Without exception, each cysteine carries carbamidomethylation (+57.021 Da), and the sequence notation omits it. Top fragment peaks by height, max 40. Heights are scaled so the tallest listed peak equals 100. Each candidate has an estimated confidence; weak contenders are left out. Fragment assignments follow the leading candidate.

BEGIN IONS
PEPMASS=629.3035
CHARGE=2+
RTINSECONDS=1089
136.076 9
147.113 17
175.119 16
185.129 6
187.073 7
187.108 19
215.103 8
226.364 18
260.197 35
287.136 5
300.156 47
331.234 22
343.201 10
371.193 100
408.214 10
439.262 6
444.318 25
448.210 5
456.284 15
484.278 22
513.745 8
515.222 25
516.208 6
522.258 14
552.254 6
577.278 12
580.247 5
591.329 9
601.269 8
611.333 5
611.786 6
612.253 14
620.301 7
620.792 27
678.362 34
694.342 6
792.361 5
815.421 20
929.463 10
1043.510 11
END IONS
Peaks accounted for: 175.119 y1 +R; 591.329 y5; 678.362 y6 +S; 815.421 y7 +H; 408.214 y7^2; 929.463 y8 +N; 1043.510 y9 +N; 522.258 y9^2; 215.103 b2 +DV; 580.247 b5 +NNH; 513.745 y9-NH3^2; 187.108 a2; 552.254 a5; 620.301 p-H2O^2; 620.792 p-NH3^2
Proposed peptide: DVNNHSMTAIR [99%]
Molecular formula: C50H84N18O18S
Matched intensity: 32%
Bond coverage: 6 of 10
Species: Homo sapiens
Order not fixed by the main ion series: D1-V2, M7-I10

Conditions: Material from Homo sapiens was analysed. Sample details: strain: MCF7; material: cells; extract: pan-14-3-3 immunoprecipitation. Enzyme used for proteolysis: trypsin. Precursors were fragmented using HCD; instrument: Orbitrap Exploris 480.